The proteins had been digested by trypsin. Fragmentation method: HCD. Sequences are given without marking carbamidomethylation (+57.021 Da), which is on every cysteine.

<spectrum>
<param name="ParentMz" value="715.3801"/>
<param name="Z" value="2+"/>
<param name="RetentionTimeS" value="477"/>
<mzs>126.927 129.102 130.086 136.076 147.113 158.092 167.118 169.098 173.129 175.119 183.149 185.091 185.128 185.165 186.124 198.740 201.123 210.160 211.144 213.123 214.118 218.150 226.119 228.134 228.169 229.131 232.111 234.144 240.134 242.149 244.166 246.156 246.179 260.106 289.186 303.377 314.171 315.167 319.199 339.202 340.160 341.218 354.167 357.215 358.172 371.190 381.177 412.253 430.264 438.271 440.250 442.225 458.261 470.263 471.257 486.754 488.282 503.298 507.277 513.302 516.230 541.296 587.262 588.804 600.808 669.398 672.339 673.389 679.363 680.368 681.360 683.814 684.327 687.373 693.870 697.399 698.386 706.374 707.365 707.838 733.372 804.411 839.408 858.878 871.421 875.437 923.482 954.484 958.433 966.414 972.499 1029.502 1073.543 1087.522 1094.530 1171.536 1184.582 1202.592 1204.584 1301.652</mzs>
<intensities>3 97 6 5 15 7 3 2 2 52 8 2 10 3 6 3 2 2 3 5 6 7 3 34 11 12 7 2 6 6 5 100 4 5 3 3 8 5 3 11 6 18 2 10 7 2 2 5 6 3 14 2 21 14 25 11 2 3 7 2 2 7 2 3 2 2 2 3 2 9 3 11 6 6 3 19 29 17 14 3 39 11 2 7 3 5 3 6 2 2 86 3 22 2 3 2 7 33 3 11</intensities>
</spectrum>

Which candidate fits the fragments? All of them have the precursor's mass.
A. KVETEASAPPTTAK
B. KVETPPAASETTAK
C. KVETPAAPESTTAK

Candidate C: KVETPAAPESTTAK.

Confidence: confident
Identified fragments: y1-H2O+ = 129.102, y10+ = 972.499, y7+ = 733.372, y12+ = 1202.592, y11+ = 1073.543, b4+ = 458.261, parent-H2O++ = 706.374, y1+ = 147.113, b4-H2O+ = 440.250, b3-H2O+ = 339.202, y10++ = 486.754, y13+ = 1301.652, y8+ = 804.411, b2+ = 228.169, b3+ = 357.215, b7-NH3+ = 680.368, y5+ = 507.277, y2+ = 218.150, y12-H2O+ = 1184.582, y1-NH3+ = 130.086, internal PAA = 240.134, a4+ = 430.264, y10-H2O+ = 954.484, y3+ = 319.199, b2-NH3+ = 211.144, b9+ = 923.482, b11-NH3+ = 1094.530, y2-NH3+ = 201.123, b2-H2O+ = 210.160, internal PESTT = 516.230